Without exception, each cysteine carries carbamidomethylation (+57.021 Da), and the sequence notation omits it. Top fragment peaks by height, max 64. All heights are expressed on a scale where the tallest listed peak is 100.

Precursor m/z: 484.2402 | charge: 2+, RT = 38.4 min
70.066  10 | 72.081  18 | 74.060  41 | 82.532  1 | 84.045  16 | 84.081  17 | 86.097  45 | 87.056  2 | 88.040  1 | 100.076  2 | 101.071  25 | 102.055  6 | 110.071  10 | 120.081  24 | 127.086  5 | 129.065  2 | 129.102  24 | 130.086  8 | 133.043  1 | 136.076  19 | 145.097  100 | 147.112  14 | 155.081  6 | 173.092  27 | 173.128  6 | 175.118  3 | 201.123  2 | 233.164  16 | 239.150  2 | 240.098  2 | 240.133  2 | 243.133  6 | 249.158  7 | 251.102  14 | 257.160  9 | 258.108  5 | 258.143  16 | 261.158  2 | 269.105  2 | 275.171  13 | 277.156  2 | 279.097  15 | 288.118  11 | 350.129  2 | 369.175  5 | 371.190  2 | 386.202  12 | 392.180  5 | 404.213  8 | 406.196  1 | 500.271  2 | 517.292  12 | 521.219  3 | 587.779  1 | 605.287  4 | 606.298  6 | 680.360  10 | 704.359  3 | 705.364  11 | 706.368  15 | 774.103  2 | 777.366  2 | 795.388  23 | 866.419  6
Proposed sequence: TADYLEQK - 99%
Theoretical neutral mass: 966.4658 Da | Mass error: +0.0 ppm | Bonds covered: 7 of 7 | Taxon: Mytilus edulis | Precursor neutral mass: 966.466 Da
Identified fragments:
a(1)	74.060
imm. E-H2O	84.045
imm. K-NH3	84.081
imm. L/I	86.097
imm. D	88.040
imm. Q	101.071
imm. E	102.055
y(1)-H2O	129.102
y(1)-NH3	130.086
imm. Y	136.076
a(2)	145.097
y(1)	147.112
b(2)-H2O	155.081
b(2)	173.092
internal-EQ-H2O	240.098
internal-LE	243.133
internal-YL-CO	249.158
internal-DY-CO	251.102
y(2)-H2O	257.160
internal-EQ	258.108
y(2)-NH3	258.143
y(2)	275.171
internal-YL	277.156
internal-DY	279.097
b(3)	288.118
internal-LEQ	371.190
y(3)-H2O	386.202
internal-DYL	392.180
y(3)	404.213
internal-YLE	406.196
y(4)-NH3	500.271
y(4)	517.292
internal-DYLE	521.219
y(5)	680.360
y(6)	795.388
y(7)	866.419

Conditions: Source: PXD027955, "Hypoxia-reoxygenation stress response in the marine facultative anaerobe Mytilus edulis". Organism(s): Mytilus edulis. Peptides were produced with trypsin as the protease. MS instrument: Q Exactive.